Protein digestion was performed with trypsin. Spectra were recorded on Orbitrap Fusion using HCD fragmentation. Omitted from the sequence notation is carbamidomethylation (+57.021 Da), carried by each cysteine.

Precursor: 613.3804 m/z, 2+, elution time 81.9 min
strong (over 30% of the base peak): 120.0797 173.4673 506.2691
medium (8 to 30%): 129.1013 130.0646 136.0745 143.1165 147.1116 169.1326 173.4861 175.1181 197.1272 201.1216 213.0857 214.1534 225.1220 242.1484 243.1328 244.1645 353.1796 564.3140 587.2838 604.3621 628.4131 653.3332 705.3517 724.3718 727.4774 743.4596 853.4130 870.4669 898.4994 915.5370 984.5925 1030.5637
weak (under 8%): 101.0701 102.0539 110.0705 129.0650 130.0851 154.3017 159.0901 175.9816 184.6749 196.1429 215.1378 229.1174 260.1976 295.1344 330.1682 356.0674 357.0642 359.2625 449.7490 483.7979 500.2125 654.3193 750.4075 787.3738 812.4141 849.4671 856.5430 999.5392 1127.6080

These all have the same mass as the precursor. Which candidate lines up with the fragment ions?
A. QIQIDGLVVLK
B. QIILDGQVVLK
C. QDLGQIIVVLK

A

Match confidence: 0.99
Fragment annotation: 147.1116 y1 +K | 260.1976 y2 +L | 359.2625 y3 +V | 743.4596 y7 | 856.5430 y8 +I | 984.5925 y9 +Q | 242.1484 b2 +QI | 129.1013 y1-H2O | 130.0851 y1-NH3 | 483.7979 y9-H2O^2 | 225.1220 b2-NH3 | 353.1796 b3-NH3 | 750.4075 b7-H2O | 101.0701 a1 | 214.1534 a2
Apparently also in the isolation window: KFDLNSPWEAFPAYR/3 at m/z 614.31, with 175.1181 y1 | 506.2691 y4 | 653.3332 y5 | 705.3517 b6 | 724.3718 y6 | 853.4130 y7